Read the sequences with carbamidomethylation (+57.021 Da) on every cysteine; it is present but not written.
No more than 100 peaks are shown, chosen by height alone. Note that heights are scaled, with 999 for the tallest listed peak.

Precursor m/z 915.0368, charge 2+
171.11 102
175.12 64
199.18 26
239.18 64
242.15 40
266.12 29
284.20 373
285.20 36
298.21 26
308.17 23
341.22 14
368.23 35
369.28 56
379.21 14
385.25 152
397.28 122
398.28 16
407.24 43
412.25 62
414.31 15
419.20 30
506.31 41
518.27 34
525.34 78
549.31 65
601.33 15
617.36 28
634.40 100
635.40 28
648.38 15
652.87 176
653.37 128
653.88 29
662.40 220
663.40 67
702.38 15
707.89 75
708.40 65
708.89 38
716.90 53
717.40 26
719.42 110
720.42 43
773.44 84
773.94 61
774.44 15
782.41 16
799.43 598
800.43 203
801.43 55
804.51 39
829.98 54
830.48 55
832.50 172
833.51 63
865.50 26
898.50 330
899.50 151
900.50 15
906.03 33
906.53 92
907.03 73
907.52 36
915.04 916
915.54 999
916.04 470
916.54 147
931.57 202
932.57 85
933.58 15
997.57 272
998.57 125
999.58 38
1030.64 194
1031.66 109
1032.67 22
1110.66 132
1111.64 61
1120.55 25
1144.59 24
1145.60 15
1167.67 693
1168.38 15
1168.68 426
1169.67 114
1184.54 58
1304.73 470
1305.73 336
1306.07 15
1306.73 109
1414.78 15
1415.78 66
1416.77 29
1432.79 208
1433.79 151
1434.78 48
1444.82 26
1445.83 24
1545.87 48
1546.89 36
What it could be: {"VAIIQHGLVVPTSEPIR": "99%"}
Elemental formula: C83H141N23O23
Theoretical neutral mass: 1828.0571 Da
Mass error: +1.1 ppm
Explained intensity: 90%
Cleavages seen: 14 of 16
From protein: Beta-ureidopropionase (100113520, A0A7M7G525)
Residues: 68-84
Protein's organism: Nasonia vitripennis
Order not fixed by the main ion series: S13-E14, P15-I16
Peak annotations:
precursor++ isotope: 915.54
precursor++: 915.04
y11+: 1167.67
y7+: 799.43
precursor++ 2nd isotope: 916.04
y12+: 1304.73
y11+ isotope: 1168.68
b3+: 284.20
y12+ isotope: 1305.73
y8+: 898.50
y9+: 997.57
b6+: 662.40
y13+: 1432.79
y7+ isotope: 800.43
b9+: 931.57
b10+: 1030.64
y12++: 652.87
b8+: 832.50
y3+: 385.25
y13+ isotope: 1433.79
y8+ isotope: 899.50
precursor++ 3rd isotope: 916.54
y10+: 1110.66
y12++ isotope: 653.37
y9+ isotope: 998.57
b4+: 397.28
y11+ 2nd isotope: 1169.67
b7+: 719.42
y12+ 2nd isotope: 1306.73
b2+: 171.11
a6+: 634.40
b9+ isotope: 932.57
y14++: 773.44
b5+: 525.34
y13-H2O++: 707.89
b6+ isotope: 663.40
y13-H2O++ isotope: 708.40
y1+: 175.12
b8+ isotope: 833.51
y14++ isotope: 773.94
a4+: 369.28
y15++ isotope: 830.48
y7+ 2nd isotope: 801.43
y15++: 829.98
y13++: 716.90
y14+: 1545.87
b7+ isotope: 720.42
internal HGLV: 407.24
internal IQ: 242.15
a8+: 804.51
y9+ 2nd isotope: 999.58
b3+ isotope: 285.20
y3-NH3+: 368.23
precursor-H2O++: 906.03
internal QH: 266.12
y12++ 2nd isotope: 653.88
y13++ isotope: 717.40
b14+: 1444.82
y16++: 865.50
internal AII: 298.21
b14+ isotope: 1445.83
internal HGL: 308.17
b4+ isotope: 398.28
y7-NH3+: 782.41
y14++ 2nd isotope: 774.44
y6+: 702.38
y8+ 2nd isotope: 900.50
y13-H2O+: 1414.78
y5+: 601.33
b9+ 2nd isotope: 933.58

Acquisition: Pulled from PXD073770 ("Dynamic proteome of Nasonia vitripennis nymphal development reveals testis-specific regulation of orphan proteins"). Taxon: Nasonia vitripennis. Protein digestion was performed with trypsin. The instrument used was Q Exactive HF.